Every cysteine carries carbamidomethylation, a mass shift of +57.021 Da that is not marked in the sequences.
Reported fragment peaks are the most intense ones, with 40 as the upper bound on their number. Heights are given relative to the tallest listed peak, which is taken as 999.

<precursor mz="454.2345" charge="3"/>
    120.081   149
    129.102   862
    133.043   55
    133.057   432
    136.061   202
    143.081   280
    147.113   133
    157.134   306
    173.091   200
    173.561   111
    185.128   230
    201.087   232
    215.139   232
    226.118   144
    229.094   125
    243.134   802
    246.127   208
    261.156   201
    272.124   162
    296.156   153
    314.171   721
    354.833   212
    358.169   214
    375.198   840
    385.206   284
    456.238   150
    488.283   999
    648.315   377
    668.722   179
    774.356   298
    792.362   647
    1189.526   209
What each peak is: [(129.102, "y1-H2O"), (133.043, "immonium C(cam)"), (143.081, "b2"), (147.113, "y1"), (157.134, "internal AL-CO"), (173.091, "internal EA-CO"), (185.128, "internal AL"), (201.087, "internal EA"), (215.139, "internal LE-CO"), (229.094, "internal NN"), (243.134, "internal LE"), (261.156, "y2"), (314.171, "internal ALE"), (358.169, "y3-NH3"), (375.198, "y3"), (385.206, "b4"), (456.238, "b5"), (488.283, "y4"), (648.315, "y5"), (774.356, "y7-H2O"), (792.362, "y7")]
Putative peptide: AALEALGSCLNNK
Confidence in the match: 99%
Alternatives: n/a
Formula: C56H97N17O20S | Matched intensity: 79% | Source protein: Serine hydroxymethyltransferase, mitochondrial (SHMT2, P34897) | Precursor neutral mass: 1359.682 Da | Stretches of unproven order: L3-E4, G7-S8

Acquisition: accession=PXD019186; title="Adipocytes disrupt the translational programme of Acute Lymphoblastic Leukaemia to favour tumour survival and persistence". Biological source: Homo sapiens. Sample details: strain: Nalm-6; material: leukaemia cells isolated from co-culture; health: acute lymphoblastic leukaemia; medium: RPMI 1640 with 10% FBS; extract: phosphopeptides (TiO2 enrichment). Digestion: trypsin. Acquisition was done on Q Exactive.